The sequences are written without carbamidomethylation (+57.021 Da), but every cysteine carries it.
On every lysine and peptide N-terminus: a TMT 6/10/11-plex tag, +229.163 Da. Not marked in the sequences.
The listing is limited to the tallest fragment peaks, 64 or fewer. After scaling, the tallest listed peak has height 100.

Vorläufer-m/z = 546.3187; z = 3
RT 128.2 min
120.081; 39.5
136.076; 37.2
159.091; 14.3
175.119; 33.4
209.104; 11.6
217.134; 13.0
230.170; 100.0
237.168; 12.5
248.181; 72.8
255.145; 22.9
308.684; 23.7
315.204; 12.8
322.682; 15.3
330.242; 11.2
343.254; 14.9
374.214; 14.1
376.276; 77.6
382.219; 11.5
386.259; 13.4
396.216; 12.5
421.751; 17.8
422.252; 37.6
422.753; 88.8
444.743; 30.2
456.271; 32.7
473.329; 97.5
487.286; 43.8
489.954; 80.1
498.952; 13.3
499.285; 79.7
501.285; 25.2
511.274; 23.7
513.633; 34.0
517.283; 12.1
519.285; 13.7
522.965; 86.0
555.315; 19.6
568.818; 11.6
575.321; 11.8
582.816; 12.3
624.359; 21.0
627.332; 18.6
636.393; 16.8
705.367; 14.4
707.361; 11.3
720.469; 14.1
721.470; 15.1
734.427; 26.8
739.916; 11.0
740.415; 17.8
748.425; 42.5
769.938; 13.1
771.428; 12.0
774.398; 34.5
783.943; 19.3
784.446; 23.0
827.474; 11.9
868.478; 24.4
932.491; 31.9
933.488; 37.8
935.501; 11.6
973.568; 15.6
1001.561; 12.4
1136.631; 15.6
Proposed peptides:
1. EREFPLYPK - highly likely
Modified residues: only the fixed ones
Chemical formula: C72[13C]8H123N15[15N]2O19
Error: -2.9 ppm
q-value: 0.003
Organism: Homo sapiens
Precursor neutral mass: 1635.934 Da
Peak labels: imm. F 120.081, imm. Y 136.076, tag ion 230.170, y2++ 237.168, b3++ 322.682, y1+ 376.276, b4++ 396.216, b5++ 444.743, y2+ 473.329, b6++ 501.285, b7++ 582.816, b3-NH3+ 627.332, y3+ 636.393, b4-NH3+ 774.398, a6+ 973.568, b6+ 1001.561

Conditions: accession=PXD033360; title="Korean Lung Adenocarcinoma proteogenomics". Sample species: Homo sapiens. The sample: material: lung tissue; clinical group: never-smoker lung adenocarcinoma without EGFR or ALK alteration; extract: tryptic peptides, high-pH reversed-phase fraction, global proteome; fraction: 21. enzyme=trypsin. Spectra were recorded on Q Exactive using HCD fragmentation.